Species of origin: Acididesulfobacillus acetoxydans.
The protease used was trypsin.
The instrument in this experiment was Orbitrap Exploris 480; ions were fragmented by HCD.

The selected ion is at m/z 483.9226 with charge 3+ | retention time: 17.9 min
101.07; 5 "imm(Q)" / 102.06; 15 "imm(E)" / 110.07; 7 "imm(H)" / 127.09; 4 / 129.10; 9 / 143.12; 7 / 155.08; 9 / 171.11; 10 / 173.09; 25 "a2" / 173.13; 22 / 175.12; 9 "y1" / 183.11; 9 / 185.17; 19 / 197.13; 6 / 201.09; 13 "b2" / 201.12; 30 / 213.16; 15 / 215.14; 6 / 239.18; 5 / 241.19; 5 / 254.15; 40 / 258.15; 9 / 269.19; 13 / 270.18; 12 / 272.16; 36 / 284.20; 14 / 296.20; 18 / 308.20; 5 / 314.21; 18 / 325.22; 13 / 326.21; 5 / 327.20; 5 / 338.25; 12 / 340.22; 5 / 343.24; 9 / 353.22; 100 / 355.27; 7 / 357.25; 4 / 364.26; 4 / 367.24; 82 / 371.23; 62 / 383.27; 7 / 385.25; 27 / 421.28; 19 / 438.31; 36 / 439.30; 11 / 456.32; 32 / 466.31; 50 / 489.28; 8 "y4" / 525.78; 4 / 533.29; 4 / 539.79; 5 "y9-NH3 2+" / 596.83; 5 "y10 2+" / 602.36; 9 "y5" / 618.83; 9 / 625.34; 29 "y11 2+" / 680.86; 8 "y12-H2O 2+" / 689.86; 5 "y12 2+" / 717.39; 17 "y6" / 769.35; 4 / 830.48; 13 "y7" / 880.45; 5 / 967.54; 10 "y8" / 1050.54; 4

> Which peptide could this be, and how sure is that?
AEGPQHLDINISR
Probability correct: 0.99

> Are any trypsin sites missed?
There are none.